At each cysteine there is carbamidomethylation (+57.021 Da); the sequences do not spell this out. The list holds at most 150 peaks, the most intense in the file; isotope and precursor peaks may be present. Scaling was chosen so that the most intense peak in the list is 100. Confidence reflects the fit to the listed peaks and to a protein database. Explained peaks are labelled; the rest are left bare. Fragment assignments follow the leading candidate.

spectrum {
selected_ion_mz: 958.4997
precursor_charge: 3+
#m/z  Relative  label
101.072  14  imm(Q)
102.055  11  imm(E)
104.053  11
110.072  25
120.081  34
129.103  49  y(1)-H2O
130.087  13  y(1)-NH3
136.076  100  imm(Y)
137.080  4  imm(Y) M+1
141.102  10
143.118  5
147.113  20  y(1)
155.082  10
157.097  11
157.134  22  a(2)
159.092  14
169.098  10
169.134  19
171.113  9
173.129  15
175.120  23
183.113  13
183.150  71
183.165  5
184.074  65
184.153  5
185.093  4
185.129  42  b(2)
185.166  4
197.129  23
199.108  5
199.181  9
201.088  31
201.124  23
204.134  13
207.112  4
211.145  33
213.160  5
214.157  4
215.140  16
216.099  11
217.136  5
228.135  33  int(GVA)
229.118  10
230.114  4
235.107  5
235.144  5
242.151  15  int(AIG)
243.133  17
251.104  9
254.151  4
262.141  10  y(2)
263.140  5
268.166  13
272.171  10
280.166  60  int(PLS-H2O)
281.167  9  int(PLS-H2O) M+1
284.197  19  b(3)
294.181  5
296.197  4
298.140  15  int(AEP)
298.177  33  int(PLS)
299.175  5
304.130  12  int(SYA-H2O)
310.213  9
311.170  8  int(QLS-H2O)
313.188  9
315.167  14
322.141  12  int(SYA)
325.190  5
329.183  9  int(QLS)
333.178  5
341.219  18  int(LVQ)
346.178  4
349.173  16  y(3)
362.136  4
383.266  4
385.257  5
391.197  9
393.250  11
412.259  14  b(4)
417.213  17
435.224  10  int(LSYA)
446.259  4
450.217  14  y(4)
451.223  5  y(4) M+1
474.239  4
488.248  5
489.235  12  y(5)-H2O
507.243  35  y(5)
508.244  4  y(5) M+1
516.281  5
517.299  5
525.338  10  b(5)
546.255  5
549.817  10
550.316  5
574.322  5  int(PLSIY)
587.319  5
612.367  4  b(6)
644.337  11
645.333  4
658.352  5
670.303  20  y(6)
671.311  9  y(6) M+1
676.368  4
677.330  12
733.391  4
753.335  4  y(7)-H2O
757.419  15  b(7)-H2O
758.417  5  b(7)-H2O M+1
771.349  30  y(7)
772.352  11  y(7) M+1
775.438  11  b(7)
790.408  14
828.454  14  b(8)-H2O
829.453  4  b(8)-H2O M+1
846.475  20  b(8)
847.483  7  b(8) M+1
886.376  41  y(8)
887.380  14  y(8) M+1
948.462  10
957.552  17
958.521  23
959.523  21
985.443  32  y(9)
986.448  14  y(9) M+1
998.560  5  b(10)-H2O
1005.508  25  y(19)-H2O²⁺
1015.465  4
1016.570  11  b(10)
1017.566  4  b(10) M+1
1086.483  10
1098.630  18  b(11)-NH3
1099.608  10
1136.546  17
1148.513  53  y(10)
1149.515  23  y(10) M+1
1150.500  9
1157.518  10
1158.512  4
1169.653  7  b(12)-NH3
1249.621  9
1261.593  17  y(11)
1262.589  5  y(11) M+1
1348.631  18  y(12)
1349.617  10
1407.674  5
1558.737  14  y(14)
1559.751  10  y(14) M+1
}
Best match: ALVQLSYAIGVAEPLSIYVDTYGTSDK (confidence 0.99)
Modified residues: none; Elemental formula: C131H205N29O43; Monoisotopic mass: 2872.4746 Da; Matched intensity: 53%; Cleavages seen: 21 of 26; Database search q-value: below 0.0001; From protein: S-adenosylmethionine synthase (eth-1, P48466); Taxon: Neurospora crassa; Observed mass: 2872.477 Da; Stretches of unproven order: A1-L2, I9-G10, V11-E13, P14-L15

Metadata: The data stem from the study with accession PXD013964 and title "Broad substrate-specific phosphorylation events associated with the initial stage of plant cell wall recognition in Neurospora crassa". The sample derives from Neurospora crassa. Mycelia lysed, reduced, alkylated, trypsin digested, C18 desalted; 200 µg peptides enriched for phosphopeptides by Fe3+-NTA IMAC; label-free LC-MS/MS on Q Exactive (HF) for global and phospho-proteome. The sample: strain: FGSC 2489; genotype: wild type; medium: Vogel's salts, pre-grown on 2% sucrose; treatment: D-xylose; dose: 2 mM; time: 2 minute. The protease used was trypsin.